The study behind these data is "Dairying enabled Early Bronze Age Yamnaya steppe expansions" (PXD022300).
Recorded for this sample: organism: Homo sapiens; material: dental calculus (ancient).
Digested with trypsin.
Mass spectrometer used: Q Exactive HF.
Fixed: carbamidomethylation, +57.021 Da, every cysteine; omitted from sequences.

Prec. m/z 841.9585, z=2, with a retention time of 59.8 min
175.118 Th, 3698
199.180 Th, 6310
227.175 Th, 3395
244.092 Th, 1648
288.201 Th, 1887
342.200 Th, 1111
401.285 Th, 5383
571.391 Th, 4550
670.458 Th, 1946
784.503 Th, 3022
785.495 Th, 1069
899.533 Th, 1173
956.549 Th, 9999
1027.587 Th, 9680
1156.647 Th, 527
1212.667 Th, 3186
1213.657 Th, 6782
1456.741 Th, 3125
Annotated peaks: 175.12 (y1 +R), 288.20 (y2 +L), 401.29 (y3 +L), 571.39 (y5 +GI), 670.46 (y6 +V), 784.50 (y7 +N), 899.53 (y8 +D), 956.55 (y9 +G), 1027.59 (y10 +A), 1213.66 (y12 +GQ(+0.98)), 1456.74 (y14 +DQ), 227.18 (b2 +LL), 342.20 (b3 +D), 199.18 (a2), 244.09 (DQ internal)
Peptide call: LLDQGQ(+0.98)AGDNVGILLR
Certainty: moderate, 75%
Other candidates: LLDQ(+0.98)GQAGDNVGILLR (very weak, 25%)
Precursor neutral mass: 1681.902 Da